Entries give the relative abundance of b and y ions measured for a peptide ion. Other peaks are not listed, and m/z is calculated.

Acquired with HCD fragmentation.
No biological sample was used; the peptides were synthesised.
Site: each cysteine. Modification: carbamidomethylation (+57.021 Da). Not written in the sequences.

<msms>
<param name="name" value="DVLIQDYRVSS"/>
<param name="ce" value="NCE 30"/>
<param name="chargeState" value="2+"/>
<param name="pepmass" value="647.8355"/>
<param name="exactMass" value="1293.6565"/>
<msms>
<peak mz="854.400" intensity="1000" ann="y7"/>
<peak mz="328.187" intensity="780" ann="b3"/>
<peak mz="215.103" intensity="760" ann="b2"/>
<peak mz="967.484" intensity="500" ann="y8"/>
<peak mz="611.315" intensity="390" ann="y5"/>
<peak mz="726.342" intensity="350" ann="y6"/>
<peak mz="1080.568" intensity="190" ann="y9"/>
<peak mz="441.271" intensity="90" ann="b4"/>
<peak mz="193.082" intensity="80" ann="y2"/>
<peak mz="427.704" intensity="70" ann="y7++"/>
<peak mz="448.251" intensity="70" ann="y4"/>
<peak mz="1003.521" intensity="60" ann="b8"/>
<peak mz="106.050" intensity="50" ann="y1"/>
<peak mz="484.246" intensity="30" ann="y8++"/>
<peak mz="1102.589" intensity="30" ann="b9"/>
<peak mz="540.788" intensity="20" ann="y9++"/>
<peak mz="292.150" intensity="10" ann="y3"/>
</msms>
</msms>

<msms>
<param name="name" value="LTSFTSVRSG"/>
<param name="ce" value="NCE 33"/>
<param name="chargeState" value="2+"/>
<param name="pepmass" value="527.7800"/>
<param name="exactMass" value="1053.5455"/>
<msms>
<peak mz="840.421" intensity="1000" ann="y8"/>
<peak mz="606.321" intensity="510" ann="y6"/>
<peak mz="941.469" intensity="290" ann="y9"/>
<peak mz="753.389" intensity="280" ann="y7"/>
<peak mz="505.273" intensity="260" ann="y5"/>
<peak mz="215.139" intensity="220" ann="b2"/>
<peak mz="418.241" intensity="70" ann="y4"/>
<peak mz="319.172" intensity="40" ann="y3"/>
<peak mz="303.664" intensity="10" ann="y6++"/>
</msms>
</msms>

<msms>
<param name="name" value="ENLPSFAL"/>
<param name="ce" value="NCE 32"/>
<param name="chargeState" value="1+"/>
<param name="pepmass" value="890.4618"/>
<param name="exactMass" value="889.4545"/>
<msms>
<peak mz="534.292" intensity="1000" ann="y5"/>
<peak mz="244.093" intensity="500" ann="b2"/>
<peak mz="357.177" intensity="170" ann="b3"/>
<peak mz="647.376" intensity="150" ann="y6"/>
<peak mz="350.207" intensity="140" ann="y3"/>
<peak mz="759.367" intensity="90" ann="b7"/>
<peak mz="203.139" intensity="70" ann="y2"/>
<peak mz="688.330" intensity="70" ann="b6"/>
</msms>
</msms>

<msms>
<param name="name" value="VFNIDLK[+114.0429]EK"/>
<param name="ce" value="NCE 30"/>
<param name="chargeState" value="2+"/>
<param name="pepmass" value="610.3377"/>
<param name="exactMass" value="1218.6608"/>
<msms>
<peak mz="973.531" intensity="1000" ann="y7"/>
<peak mz="746.404" intensity="750" ann="y5"/>
<peak mz="859.488" intensity="390" ann="y6"/>
<peak mz="247.144" intensity="330" ann="b2"/>
<peak mz="361.187" intensity="320" ann="b3"/>
<peak mz="631.377" intensity="240" ann="y4"/>
<peak mz="518.293" intensity="220" ann="y3"/>
<peak mz="1120.600" intensity="150" ann="y8"/>
<peak mz="560.803" intensity="90" ann="y8++"/>
<peak mz="147.113" intensity="70" ann="y1"/>
<peak mz="276.155" intensity="40" ann="y2"/>
<peak mz="474.271" intensity="30" ann="b4"/>
<peak mz="487.269" intensity="30" ann="y7++"/>
<peak mz="702.382" intensity="20" ann="b6"/>
</msms>
</msms>

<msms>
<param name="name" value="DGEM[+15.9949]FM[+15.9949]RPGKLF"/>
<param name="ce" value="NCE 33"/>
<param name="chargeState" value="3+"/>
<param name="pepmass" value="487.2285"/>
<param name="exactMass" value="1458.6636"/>
<msms>
<peak mz="166.086" intensity="1000" ann="y1"/>
<peak mz="506.276" intensity="580" ann="y8++"/>
<peak mz="173.056" intensity="390" ann="b2"/>
<peak mz="579.794" intensity="390" ann="y9++"/>
<peak mz="672.826" intensity="330" ann="y11++"/>
<peak mz="279.170" intensity="310" ann="y2"/>
<peak mz="302.098" intensity="230" ann="b3"/>
<peak mz="359.224" intensity="230" ann="y6++"/>
<peak mz="432.742" intensity="230" ann="y7++"/>
<peak mz="561.340" intensity="190" ann="y5"/>
<peak mz="644.315" intensity="80" ann="y10++"/>
<peak mz="717.441" intensity="60" ann="y6"/>
<peak mz="449.134" intensity="50" ann="b4"/>
<peak mz="864.476" intensity="50" ann="y7"/>
<peak mz="647.800" intensity="40" ann="b11++"/>
<peak mz="1011.544" intensity="40" ann="y8"/>
<peak mz="407.265" intensity="30" ann="y3"/>
<peak mz="281.173" intensity="20" ann="y5++"/>
<peak mz="464.287" intensity="20" ann="y4"/>
</msms>
</msms>

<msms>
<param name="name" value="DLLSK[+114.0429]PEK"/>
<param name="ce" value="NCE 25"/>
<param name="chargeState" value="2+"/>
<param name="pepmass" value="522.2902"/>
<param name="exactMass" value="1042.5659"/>
<msms>
<peak mz="702.378" intensity="1000" ann="y5"/>
<peak mz="229.118" intensity="780" ann="b2"/>
<peak mz="815.462" intensity="730" ann="y6"/>
<peak mz="408.235" intensity="560" ann="y6++"/>
<peak mz="373.208" intensity="350" ann="y3"/>
<peak mz="342.202" intensity="230" ann="b3"/>
<peak mz="615.346" intensity="160" ann="y4"/>
<peak mz="671.372" intensity="70" ann="b5"/>
<peak mz="147.113" intensity="60" ann="y1"/>
<peak mz="429.234" intensity="60" ann="b4"/>
<peak mz="464.777" intensity="50" ann="y7++"/>
<peak mz="351.693" intensity="20" ann="y5++"/>
<peak mz="897.468" intensity="20" ann="b7"/>
<peak mz="276.155" intensity="10" ann="y2"/>
</msms>
</msms>